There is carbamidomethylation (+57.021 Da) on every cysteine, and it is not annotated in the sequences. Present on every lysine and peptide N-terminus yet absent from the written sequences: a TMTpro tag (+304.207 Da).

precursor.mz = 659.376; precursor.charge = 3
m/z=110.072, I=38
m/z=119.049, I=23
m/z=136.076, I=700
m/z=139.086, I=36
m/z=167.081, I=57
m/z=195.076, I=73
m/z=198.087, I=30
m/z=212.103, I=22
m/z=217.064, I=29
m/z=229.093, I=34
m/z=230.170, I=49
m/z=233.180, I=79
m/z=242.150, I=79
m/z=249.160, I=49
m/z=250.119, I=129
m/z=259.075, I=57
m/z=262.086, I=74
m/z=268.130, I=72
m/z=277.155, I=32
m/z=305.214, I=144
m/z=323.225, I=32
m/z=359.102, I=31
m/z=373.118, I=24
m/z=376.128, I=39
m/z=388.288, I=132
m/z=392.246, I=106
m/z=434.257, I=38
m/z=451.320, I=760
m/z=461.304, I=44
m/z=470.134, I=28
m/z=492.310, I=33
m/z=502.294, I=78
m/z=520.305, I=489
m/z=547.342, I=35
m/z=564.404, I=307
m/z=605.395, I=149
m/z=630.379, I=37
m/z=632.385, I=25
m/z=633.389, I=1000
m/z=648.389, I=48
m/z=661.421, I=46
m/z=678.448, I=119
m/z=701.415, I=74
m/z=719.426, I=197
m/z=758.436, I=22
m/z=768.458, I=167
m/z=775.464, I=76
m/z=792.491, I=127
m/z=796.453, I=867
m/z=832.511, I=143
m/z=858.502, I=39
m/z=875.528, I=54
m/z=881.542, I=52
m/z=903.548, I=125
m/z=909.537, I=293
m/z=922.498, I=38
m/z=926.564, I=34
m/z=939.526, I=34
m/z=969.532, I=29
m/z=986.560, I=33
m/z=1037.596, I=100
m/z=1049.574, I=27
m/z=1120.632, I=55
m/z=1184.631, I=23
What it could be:
* SQLYLQM[Oxidation]NNLK [0.99]
Calculated monoisotopic mass: 1975.1058 Da
Share of listed intensity explained: 76%
Source protein: Uncharacterized protein LOC103051937 (LOC103051937, A0A9F5J8E0)
Species: Python bivittatus
Measured neutral mass: 1975.106 Da
Order taken from the database: none
Peaks accounted for: b(3) 633.389, b(4) 796.453, y(1) 451.320, immonium Y 136.076, b(2) 520.305, y(2) 564.404, b(5) 909.537, a(4) 768.458, a(3) 605.395, tag ion 305.214, y(4) 792.491, y(3) 678.448, b(1) 392.246, b(6) 1037.596, int QL 242.150, b(2)-H2O 502.294, y(4)-NH3 775.464, int M[Oxidation]N 262.086, b(7)-CH4SO 1120.632, y(5)-CH4SO 875.528, a(5) 881.542, int LY-CO 249.160, y(3)-NH3 661.421, int M[Oxidation]NN 376.128, y(5)-NH3 922.498, int NN 229.093, y(5) 939.526, a(2) 492.310, int LY 277.155, b(7) 1184.631

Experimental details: This one is from Python bivittatus. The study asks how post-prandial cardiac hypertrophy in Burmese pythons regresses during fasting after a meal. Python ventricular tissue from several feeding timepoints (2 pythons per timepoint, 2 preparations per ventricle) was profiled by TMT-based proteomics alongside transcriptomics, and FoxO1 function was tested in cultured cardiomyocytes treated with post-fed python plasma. Sample details: material: heart ventricle tissue; mixed: pooled feeding timepoints (TMT multiplex). Digestion was done with trypsin. The mass spectrometer used for acquisition was Q Exactive HF-X. Fragment peaks have been charge-reduced to 1+ wherever their charge could be determined.